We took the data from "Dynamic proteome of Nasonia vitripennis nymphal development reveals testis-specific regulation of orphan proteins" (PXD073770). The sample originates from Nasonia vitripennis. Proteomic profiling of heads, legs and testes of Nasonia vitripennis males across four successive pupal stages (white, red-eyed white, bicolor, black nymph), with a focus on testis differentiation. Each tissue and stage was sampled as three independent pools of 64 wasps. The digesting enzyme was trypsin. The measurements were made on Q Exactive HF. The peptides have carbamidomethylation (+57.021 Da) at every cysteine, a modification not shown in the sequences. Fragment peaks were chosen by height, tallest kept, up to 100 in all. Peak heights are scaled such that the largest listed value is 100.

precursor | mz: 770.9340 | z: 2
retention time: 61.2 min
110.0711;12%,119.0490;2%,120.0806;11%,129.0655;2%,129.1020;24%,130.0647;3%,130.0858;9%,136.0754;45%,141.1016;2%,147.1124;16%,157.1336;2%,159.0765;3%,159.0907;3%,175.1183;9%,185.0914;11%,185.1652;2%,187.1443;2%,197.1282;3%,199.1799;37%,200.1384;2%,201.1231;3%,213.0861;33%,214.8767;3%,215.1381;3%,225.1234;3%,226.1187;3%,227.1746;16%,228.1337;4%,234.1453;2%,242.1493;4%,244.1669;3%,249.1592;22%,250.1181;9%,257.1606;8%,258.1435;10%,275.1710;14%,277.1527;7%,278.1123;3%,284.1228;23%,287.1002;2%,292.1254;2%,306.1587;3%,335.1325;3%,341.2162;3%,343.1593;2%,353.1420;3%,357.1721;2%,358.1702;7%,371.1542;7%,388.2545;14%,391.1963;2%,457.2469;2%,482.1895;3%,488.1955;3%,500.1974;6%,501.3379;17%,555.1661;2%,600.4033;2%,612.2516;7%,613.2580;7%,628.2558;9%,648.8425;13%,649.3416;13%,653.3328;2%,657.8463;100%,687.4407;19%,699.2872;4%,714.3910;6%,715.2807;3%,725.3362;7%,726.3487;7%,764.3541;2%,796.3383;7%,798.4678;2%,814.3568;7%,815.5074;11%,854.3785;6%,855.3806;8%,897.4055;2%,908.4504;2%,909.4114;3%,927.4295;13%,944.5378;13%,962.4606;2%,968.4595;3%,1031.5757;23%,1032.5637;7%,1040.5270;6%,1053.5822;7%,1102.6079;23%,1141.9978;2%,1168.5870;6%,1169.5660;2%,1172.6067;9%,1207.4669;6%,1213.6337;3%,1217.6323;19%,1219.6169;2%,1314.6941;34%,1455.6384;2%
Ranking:
- LLPDASEQSVLLQK: near certain, 99%
Formula: C68H117N17O23
Precursor mass error: +1.7 ppm
Intensity explained: 60%
Backbone bonds with an ion: 12 of 13
Observed mass: 1539.853 Da
Order not fixed by the main ion series: E7-Q8
Marked peaks:
* 129.1020 = y(1)-18
* 130.0858 = y(1)-17
* 147.1124 = y(1)
* 159.0765 = int(AS)
* 185.0914 = int(PD-28)
* 199.1799 = a(2)
* 213.0861 = int(PD)
* 227.1746 = b(2)
* 242.1493 = int(LQ)
* 257.1606 = y(2)-18
* 258.1435 = y(2)-17
* 275.1710 = y(2)
* 284.1228 = int(PDA)
* 371.1542 = int(PDAS)
* 388.2545 = y(3)
* 500.1974 = int(PDASE)
* 501.3379 = y(4)
* 600.4033 = y(5)
* 628.2558 = int(PDASEQ)
* 648.8425 = y(12)-18^2
* 649.3416 = y(12)-18^2 isotope
* 657.8463 = y(12)^2
* 687.4407 = y(6)
* 714.3910 = y(13)^2
* 798.4678 = y(7)-17
* 944.5378 = y(8)
* 1031.5757 = y(9)
* 1040.5270 = b(10)
* 1102.6079 = y(10)
* 1217.6323 = y(11)
* 1314.6941 = y(12)